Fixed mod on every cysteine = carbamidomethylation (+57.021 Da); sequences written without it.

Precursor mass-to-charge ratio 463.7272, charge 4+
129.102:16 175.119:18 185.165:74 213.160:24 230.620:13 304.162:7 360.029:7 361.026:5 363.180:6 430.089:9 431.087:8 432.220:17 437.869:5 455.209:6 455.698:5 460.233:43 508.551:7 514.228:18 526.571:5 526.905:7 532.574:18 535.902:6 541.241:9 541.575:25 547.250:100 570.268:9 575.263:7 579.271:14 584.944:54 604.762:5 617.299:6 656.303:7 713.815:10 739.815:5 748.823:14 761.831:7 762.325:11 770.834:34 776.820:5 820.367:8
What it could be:
1. VLVNDAQKVTEGQQER with a calcium ion in place of two protons (+37.947 Da) (unlocalised) | fairly confident, 90%
Protein match: Transcription intermediary factor 1-beta (TRIM28, Q13263)
Matched peaks:
175.119,y1
185.165,a2
213.160,b2
304.162,y2
432.220,y3
437.869,y11+++
514.228,y13+++
547.250,y14+++
584.944,y15+++
617.299,y5
656.303,y11++
713.815,y12++
761.831,y13-H2O++
762.325,y13-NH3++
770.834,y13++
820.367,y14++

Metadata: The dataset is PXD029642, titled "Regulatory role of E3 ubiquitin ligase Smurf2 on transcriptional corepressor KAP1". The origin of the sample is Homo sapiens. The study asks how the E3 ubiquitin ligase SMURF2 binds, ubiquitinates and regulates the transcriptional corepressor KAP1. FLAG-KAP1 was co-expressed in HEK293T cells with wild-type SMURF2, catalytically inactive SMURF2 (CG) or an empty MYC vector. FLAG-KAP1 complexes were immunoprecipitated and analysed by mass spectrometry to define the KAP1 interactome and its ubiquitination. Conditions of this sample: strain: HEK293T; material: cells; genotype: FLAG-KAP1 overexpression. Digestion of the proteins employed trypsin. MS2 spectra: HCD, acquired on Q Exactive.